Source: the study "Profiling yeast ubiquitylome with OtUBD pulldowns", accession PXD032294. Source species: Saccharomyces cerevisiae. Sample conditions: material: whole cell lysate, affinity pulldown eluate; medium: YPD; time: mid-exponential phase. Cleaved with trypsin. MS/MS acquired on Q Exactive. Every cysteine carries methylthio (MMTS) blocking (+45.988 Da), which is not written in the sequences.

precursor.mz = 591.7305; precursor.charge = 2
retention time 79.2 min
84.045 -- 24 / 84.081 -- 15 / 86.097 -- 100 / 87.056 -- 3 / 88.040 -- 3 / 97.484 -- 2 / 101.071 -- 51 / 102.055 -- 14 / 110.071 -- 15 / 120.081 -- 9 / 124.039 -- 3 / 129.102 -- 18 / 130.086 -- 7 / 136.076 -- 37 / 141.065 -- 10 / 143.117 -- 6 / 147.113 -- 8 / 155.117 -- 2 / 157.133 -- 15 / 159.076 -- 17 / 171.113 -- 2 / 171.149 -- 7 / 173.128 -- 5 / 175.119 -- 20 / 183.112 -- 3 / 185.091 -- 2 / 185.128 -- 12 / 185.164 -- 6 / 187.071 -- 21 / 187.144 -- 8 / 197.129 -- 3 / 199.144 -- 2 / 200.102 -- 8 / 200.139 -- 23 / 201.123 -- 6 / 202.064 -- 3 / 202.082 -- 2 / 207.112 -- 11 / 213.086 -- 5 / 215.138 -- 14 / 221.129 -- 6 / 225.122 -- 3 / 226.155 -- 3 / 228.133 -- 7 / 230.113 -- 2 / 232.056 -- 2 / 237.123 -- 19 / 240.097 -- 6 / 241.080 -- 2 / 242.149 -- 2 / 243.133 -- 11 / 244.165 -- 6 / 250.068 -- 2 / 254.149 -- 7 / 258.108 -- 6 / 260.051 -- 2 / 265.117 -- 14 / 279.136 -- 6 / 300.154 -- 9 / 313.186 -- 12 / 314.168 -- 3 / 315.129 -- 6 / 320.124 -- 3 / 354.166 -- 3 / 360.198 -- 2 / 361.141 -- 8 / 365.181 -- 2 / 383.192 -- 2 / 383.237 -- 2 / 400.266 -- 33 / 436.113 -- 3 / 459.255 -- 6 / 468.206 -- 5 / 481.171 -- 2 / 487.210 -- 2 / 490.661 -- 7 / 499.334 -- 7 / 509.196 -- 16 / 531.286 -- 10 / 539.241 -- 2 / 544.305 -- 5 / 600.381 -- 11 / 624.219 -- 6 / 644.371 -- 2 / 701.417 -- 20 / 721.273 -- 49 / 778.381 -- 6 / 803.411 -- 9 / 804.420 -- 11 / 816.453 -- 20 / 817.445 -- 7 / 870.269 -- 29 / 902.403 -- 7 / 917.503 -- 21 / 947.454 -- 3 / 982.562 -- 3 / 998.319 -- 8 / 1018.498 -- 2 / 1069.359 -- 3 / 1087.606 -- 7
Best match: LAQCPDCQGR
Assignment confidence: almost certain, 99%
Competing matches: none
PTMs: only the fixed ones | Molecular formula: C44H75N15O15S4 | Monoisotopic mass: 1181.4450 Da | Error: +1.2 ppm | Matched intensity: 36% | Bond coverage: 8 of 9 | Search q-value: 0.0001 | From protein: DnaJ-related protein SCJ1 (SCJ1, P25303)
Fragment assignments:
84.045 → imm. Q-NH3
86.097 → imm. L/I
88.040 → imm. D
101.071 → imm. Q
157.133 → a2
175.119 → y1
185.128 → b2
313.186 → b3
360.198 → y3
361.141 → y6 2+
490.661 → y8-H2O 2+
509.196 → y4
624.219 → y5
721.273 → y6
870.269 → y7
998.319 → y8
1069.359 → y9